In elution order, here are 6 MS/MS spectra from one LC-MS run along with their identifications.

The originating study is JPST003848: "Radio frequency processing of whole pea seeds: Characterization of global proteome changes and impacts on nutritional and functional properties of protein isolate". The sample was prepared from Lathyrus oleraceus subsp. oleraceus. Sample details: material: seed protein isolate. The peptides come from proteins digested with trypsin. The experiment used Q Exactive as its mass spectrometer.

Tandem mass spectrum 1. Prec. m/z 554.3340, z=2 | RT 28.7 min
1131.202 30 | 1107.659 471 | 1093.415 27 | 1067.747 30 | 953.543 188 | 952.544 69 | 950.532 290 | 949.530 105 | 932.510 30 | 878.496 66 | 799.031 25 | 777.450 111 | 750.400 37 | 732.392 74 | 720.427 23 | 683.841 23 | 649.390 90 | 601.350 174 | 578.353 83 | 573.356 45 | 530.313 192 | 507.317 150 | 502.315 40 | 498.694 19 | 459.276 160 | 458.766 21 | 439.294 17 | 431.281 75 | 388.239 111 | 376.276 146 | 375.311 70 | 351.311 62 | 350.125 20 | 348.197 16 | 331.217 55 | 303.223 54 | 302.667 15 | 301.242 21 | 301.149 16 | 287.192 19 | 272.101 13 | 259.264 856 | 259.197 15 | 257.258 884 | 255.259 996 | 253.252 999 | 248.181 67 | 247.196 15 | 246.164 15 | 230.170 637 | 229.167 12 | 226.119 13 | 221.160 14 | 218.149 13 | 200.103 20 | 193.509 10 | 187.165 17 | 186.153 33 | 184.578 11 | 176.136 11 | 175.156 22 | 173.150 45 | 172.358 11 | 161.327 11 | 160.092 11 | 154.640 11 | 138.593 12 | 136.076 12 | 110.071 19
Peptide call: [TMT6plex]-TGAAAMK[TMT6plex]
Probability: 0.99
Fragment assignments:
ion	m/z
y1	376.276
y2	507.317
y3	578.353
y4	649.390
y5	720.427
y6	777.450
b1	331.217
b2	388.239
b3	459.276
b4	530.313
b5	601.350
b6	732.392
a1	303.223
a3	431.281
a4	502.315
a5	573.356
prec	1107.659
tag ion	230.170

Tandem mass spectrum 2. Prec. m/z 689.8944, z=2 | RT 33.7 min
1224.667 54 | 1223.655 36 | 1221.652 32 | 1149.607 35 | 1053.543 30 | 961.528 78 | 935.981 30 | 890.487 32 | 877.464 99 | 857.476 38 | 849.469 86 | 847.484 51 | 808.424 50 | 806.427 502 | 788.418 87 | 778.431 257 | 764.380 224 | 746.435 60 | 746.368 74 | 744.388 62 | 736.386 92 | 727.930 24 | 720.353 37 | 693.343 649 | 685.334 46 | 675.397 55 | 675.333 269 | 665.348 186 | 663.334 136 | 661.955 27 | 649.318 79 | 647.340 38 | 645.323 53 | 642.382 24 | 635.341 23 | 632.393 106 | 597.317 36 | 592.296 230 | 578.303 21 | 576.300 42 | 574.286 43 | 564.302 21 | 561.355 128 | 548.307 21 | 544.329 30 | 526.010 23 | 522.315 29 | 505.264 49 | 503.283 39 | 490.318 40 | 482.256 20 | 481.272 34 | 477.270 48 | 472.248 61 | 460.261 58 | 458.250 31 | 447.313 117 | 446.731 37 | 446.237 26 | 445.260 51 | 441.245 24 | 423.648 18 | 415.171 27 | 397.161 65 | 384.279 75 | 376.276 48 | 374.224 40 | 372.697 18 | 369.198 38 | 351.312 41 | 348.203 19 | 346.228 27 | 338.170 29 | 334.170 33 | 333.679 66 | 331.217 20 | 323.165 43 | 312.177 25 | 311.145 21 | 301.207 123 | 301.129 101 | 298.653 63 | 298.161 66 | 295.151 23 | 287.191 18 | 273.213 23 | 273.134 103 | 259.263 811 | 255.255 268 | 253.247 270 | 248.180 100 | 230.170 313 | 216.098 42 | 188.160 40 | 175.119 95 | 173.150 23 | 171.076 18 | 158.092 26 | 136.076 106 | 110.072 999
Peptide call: [TMT6plex]-TEHFLPIHR
Probability: 0.98
Fragment assignments:
ion	m/z
y1	175.119
y2	312.177
y4	522.315
b1	331.217
b2	460.261
b3	597.317
b4	744.388
b4 2+	372.697
b5	857.476
y1-NH3	158.092
y2-NH3	295.151
imm. H	110.072
tag ion	230.170

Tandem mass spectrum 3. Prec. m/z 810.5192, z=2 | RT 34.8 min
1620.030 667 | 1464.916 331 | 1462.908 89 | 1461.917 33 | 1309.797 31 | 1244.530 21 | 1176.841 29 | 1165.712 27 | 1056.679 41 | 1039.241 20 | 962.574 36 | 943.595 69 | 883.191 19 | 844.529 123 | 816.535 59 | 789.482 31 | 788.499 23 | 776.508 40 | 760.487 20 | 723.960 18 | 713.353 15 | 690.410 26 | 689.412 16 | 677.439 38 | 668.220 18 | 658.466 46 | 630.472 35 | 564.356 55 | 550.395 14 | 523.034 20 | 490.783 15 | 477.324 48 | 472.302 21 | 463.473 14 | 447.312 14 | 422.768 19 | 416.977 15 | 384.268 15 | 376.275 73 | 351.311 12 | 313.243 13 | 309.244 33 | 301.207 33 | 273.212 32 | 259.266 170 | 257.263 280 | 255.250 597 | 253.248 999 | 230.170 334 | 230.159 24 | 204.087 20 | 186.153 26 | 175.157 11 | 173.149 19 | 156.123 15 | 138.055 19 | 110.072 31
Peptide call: [TMT6plex]-AK[TMT6plex]GEVISTK[TMT6plex]
Probability: 0.90
Fragment assignments:
ion	m/z
y1	376.275
y2	477.324
y3	564.356
y4	677.439
y5	776.508
y7	962.574
b1	301.207
b2	658.466
b4	844.529
b4 2+	422.768
b5	943.595
b5 2+	472.302
b6	1056.679
a1	273.212
a2	630.472
a4	816.535
prec	1620.030
tag ion	230.170

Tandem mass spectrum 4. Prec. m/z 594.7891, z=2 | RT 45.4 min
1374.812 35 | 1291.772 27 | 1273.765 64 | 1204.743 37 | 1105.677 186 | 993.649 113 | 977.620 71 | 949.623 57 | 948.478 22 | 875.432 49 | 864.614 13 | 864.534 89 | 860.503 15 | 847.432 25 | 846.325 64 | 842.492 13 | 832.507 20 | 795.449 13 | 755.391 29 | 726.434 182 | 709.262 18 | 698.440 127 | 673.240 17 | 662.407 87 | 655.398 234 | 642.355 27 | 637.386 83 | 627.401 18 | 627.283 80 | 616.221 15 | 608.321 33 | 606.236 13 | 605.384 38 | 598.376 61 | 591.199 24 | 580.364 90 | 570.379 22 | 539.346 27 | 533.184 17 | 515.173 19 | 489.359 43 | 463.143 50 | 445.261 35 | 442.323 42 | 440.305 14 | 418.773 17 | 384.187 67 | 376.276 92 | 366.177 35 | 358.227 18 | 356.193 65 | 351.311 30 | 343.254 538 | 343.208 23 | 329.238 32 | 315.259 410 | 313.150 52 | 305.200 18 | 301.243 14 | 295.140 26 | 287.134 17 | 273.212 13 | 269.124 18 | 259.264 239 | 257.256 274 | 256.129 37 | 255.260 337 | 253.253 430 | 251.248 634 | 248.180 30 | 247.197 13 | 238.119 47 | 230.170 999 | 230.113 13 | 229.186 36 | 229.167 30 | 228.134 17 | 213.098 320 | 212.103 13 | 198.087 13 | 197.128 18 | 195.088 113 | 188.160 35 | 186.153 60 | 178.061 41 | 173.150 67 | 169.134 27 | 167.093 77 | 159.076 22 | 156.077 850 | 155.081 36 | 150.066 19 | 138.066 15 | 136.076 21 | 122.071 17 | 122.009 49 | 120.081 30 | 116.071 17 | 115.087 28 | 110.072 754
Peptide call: [+229.1629]-LPGTGAC[+45.9877]TGH
Probability: 0.90
Fragment assignments:
ion	m/z
y1	156.077
y2	213.098
y4	463.143
y6	591.199
y9	846.325
b1	343.254
b2	440.305
b4	598.376
b5	655.398
b6	726.434
b7	875.432
y1-H2O	138.066
y2-H2O	195.088
b4-H2O	580.364
b5-H2O	637.386
a1	315.259
a4	570.379
a5	627.401
a6	698.440
a7	847.432
internal-TGA-H2O	212.103
internal-TGA	230.113
internal-PGT-H2O	238.119
internal-PGT	256.129
internal-GTGA	287.134
internal-PGTG	313.150
internal-PGTGA	384.187
internal-PGTGAC[+45.9877]	533.184
imm. H	110.072
tag ion	230.170

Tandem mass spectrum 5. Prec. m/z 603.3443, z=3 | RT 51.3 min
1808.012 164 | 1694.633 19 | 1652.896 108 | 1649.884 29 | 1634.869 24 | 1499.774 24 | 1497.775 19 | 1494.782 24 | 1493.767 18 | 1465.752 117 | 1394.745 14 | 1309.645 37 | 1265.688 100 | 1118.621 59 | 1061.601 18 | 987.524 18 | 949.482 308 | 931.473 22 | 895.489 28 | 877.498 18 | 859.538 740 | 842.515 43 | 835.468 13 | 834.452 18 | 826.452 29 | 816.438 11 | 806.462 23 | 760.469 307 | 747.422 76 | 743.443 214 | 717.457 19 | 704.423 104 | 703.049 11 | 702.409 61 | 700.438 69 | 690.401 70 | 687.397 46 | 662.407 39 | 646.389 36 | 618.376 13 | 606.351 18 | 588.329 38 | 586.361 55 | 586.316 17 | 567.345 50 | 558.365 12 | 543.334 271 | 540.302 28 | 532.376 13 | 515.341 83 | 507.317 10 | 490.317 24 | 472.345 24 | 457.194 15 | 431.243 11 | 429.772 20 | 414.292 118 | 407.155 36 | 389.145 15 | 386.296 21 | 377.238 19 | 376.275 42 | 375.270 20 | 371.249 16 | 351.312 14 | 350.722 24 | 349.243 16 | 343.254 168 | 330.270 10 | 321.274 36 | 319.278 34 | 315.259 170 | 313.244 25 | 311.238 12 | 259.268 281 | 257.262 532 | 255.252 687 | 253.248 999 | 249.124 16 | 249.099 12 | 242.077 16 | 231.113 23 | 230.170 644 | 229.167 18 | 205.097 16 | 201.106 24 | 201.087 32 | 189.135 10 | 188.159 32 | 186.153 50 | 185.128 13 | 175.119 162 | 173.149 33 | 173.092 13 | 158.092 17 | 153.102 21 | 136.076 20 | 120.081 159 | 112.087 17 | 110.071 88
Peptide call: [TMT6plex]-IAEFGSDVPMK[TMT6plex]R
Probability: 0.99
Fragment assignments:
ion	m/z
y1	175.119
y2	532.376
y4	760.469
y5	859.538
y7	1061.601
y8	1118.621
y9	1265.688
b1	343.254
b2	414.292
b3	543.334
b4	690.401
b5	747.422
b6	834.452
b7	949.482
y1-NH3	158.092
y3-NH3	646.389
y4-NH3	743.443
y5-NH3	842.515
b6-H2O	816.438
b7-H2O	931.473
a1	315.259
a2	386.296
a3	515.341
a4	662.407
a6	806.462
prec	1808.012
internal-FGSD	407.155
internal-PMK[TMT6plex]	586.361
imm. R-NH3	112.087
imm. F	120.081
tag ion	230.170

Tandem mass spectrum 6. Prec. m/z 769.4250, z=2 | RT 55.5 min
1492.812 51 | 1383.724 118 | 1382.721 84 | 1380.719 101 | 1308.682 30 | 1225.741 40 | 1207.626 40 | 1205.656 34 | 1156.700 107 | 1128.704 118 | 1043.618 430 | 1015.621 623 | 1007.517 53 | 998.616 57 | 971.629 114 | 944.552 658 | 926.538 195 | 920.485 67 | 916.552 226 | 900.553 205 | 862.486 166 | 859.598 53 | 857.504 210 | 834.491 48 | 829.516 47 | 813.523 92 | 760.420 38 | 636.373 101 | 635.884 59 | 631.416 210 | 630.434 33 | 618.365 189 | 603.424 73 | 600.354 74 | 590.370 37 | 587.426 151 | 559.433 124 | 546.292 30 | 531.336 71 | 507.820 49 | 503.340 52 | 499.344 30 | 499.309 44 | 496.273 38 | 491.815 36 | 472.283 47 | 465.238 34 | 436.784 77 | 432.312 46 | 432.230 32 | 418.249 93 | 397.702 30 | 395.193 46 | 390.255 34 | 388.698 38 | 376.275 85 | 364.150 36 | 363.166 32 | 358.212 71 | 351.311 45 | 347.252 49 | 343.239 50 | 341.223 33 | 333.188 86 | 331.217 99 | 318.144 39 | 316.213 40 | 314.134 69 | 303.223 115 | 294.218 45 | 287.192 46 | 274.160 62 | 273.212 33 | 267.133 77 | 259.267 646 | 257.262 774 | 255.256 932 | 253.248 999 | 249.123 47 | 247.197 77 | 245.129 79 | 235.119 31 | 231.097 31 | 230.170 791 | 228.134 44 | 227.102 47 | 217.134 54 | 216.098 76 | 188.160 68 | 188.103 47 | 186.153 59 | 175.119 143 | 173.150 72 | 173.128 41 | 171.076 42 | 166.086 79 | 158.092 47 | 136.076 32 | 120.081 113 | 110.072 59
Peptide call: [TMT6plex]-TSLSPFITEASR
Probability: 0.90
Fragment assignments:
ion	m/z
y1	175.119
y3	333.188
y8	920.485
y9	1007.517
y11	1207.626
b1	331.217
b2	418.249
b3	531.336
b4	618.365
b6	862.486
b9	1205.656
y1-NH3	158.092
y2-NH3	245.129
b4-H2O	600.354
a1	303.223
a2	390.255
a3	503.340
a4	590.370
a6	834.491
prec-H2O 2+	760.420
imm. F	120.081
tag ion	230.170